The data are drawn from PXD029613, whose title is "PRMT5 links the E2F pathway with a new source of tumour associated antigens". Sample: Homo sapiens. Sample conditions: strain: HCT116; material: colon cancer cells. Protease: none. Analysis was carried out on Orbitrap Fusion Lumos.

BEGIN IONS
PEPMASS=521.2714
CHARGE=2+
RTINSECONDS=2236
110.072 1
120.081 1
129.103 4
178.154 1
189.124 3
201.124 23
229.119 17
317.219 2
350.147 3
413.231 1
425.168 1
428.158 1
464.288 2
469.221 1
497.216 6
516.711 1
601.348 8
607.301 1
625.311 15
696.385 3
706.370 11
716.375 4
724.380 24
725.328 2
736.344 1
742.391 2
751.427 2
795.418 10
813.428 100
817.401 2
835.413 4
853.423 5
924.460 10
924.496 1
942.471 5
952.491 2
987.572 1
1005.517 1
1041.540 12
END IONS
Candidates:
* VEPDHFKVA | 0.99
PTMs: none
Elemental formula: C48H72N12O14
Share of listed intensity explained: 89%
Bond coverage: 8 of 8
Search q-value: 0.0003
Protein match: Galectin-3 (LGALS3, P17931)
Protein positions: 204-212
Species: Homo sapiens
Order taken from the database: none
Matched peaks: y2 +VA 189.12 | y3 +K 317.22 | y4 +F 464.29 | y5 +H 601.35 | y6 +D 716.38 | y7 +P 813.43 | y8 +E 942.47 | b2 +VE 229.12 | b6 725.33 | b7 +K 853.42 | b8 +V 952.49 | y7-H2O 795.42 | y8-H2O 924.46 | b7-H2O 835.41 | a2 201.12 | a8 924.50 | p 1041.54 | int(PDH) 350.15 | int(HFK) 413.23 | int(PDHF) 497.22 | int(PDHFK) 625.31 | int(PDHFKV) 724.38 | Imm-H 110.07 | Imm-F 120.08